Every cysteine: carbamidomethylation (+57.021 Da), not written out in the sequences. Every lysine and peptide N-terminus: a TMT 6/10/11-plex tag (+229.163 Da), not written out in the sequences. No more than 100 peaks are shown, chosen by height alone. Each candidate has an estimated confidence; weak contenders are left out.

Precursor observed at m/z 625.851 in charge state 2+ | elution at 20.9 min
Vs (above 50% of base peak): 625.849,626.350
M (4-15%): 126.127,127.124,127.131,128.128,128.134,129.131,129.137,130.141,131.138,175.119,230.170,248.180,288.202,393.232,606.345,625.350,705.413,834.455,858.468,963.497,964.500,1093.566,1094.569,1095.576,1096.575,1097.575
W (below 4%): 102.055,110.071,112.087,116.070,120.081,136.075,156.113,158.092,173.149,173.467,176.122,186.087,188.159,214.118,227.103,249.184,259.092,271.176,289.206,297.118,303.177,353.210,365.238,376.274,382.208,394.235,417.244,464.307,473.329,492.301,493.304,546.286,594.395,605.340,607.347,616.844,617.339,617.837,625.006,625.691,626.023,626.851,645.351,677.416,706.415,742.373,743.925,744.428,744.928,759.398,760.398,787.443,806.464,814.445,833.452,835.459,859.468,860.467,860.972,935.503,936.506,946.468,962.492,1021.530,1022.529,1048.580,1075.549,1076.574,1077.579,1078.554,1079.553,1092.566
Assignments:
- 175.12: y1 +R
- 288.20: y2 +L
- 417.24: y3 +E
- 546.29: y4 +E
- 645.35: y5 +V
- 759.40: y6 +N
- 858.47: y7 +V
- 393.23: b1 +Y
- 492.30: b2 +V
- 606.35: b3 +N
- 705.41: b4 +V
- 834.46: b5 +E
- 963.50: b6 +E
- 1076.57: b7 +L
- 158.09: y1-NH3
- 271.18: y2-NH3
- 742.37: y6-NH3
- 946.47: b6-NH3
- 365.24: a1
- 464.31: a2
- 677.42: a4
- 806.46: a5
- 935.50: a6
- 1048.58: a7
- 616.84: p-H2O²⁺
- 617.34: p-NH3²⁺
- 625.85: p²⁺
- 214.12: int(VN)
- 259.09: int(EE)
- 102.06: E immonium
- 112.09: R-NH3 immonium
- 136.08: Y immonium
- 230.17: whole tag
- 126.13: reporter ion
- 127.12: reporter ion
- 127.13: reporter ion
- 128.13: reporter ion
- 128.13: reporter ion
- 129.13: reporter ion
- 129.14: reporter ion
- 130.14: reporter ion
- 131.14: reporter ion
- 176.12: y1 iso1
- 289.21: y2 iso1
- 394.24: b1 iso1
- 493.30: b2 iso1
- 607.35: b3 iso1
- 617.84: p-NH3²⁺ iso1
- 626.35: p²⁺ iso1
- 626.85: p²⁺ iso2
- 706.42: b4 iso1
- 760.40: y6 iso1
- 835.46: b5 iso1
- 859.47: y7 iso1
- 860.47: y7 iso2
- 936.51: a6 iso1
- 964.50: b6 iso1
- 1077.58: b7 iso1
Peptide call: YVNVEELR
Conf.: high
Other possibilities: none
PTMs: only the fixed ones; Monoisotopic mass: 1249.6869 Da; Explained intensity: 79%; Bond coverage: 7 of 7; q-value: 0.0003; From protein: Ubiquinone biosynthesis O-methyltransferase, mitochondrial (COQ3, G0S8Y6); Protein positions: 258-265

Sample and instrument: Material from Thermochaetoides thermophila was analysed. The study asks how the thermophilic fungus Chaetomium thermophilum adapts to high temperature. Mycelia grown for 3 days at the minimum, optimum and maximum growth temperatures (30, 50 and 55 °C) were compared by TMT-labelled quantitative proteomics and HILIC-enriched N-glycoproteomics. Conditions of this sample: strain: CGMCC 3.17990; material: mycelium; medium: CCM medium; time: 3 days growth; temperature: 30, 50 and 55 °C mixed in one TMT set; fraction: 13. Proteins were proteolysed with trypsin. MS2 spectra: HCD, acquired on Q Exactive Plus.